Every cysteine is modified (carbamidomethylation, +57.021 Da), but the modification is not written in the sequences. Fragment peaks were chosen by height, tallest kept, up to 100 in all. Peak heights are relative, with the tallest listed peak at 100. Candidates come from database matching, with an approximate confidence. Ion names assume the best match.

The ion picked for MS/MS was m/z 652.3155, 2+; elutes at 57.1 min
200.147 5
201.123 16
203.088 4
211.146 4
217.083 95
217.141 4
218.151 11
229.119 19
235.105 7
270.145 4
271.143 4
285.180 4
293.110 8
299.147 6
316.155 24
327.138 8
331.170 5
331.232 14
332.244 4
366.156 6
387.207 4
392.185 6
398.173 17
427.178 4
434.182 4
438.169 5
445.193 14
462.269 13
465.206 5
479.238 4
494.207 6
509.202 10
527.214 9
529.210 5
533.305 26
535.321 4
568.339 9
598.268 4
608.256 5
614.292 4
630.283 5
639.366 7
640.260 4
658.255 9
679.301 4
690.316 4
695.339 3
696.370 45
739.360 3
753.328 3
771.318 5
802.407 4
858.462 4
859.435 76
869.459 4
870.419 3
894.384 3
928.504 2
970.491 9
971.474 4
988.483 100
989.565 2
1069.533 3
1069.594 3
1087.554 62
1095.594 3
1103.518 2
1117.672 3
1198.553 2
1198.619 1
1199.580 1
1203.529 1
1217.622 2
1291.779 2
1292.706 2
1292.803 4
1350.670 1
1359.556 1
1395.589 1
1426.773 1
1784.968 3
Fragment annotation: [(218.151, "y2 +AK"), (331.232, "y3 +L"), (462.269, "y4 +M"), (533.305, "y5 +A"), (696.370, "y6 +Y"), (859.435, "y7 +Y"), (988.483, "y8 +E"), (1087.554, "y9 +V"), (217.083, "b2 +SE"), (316.155, "b3 +V"), (445.193, "b4 +E"), (608.256, "b5 +Y"), (771.318, "b6 +Y"), (201.123, "y2-NH3"), (971.474, "y8-NH3"), (1069.533, "y9-H2O"), (1199.580, "y10-NH3"), (427.178, "b4-H2O"), (229.119, "int EV"), (235.105, "int YA"), (387.207, "int AMLA"), (392.185, "int VEY"), (398.173, "int YYA"), (527.214, "int EYYA"), (529.210, "int YYAM")]
Candidate sequences: {"SEVEYYAMLAK": "very strong, 99%"}
Modified residues: none
Monoisotopic mass: 1302.6166 Da
Precursor error: -0.1 ppm
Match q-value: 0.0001

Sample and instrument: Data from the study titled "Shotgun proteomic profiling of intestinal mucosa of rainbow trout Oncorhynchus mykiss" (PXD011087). Taxonomy: Oncorhynchus mykiss. Posterior intestinal mucosa scraped, pooled from 3 fish, lysed in urea/thiourea/CHAPS buffer, FASP digestion with trypsin/Lys-C, iRT peptides spiked; microflow C18 LC on TripleTOF 5600+, information-dependent acquisition (Top-40) for library, SWATH for quantification. Conditions of this sample: material: posterior intestinal mucosa; treatment: mock exposure (sterile tryptic soya broth); time: 3 days post exposure; extract: FASP tryptic digest. The digestion used trypsin. Mass spectrometer used: TripleTOF 5600.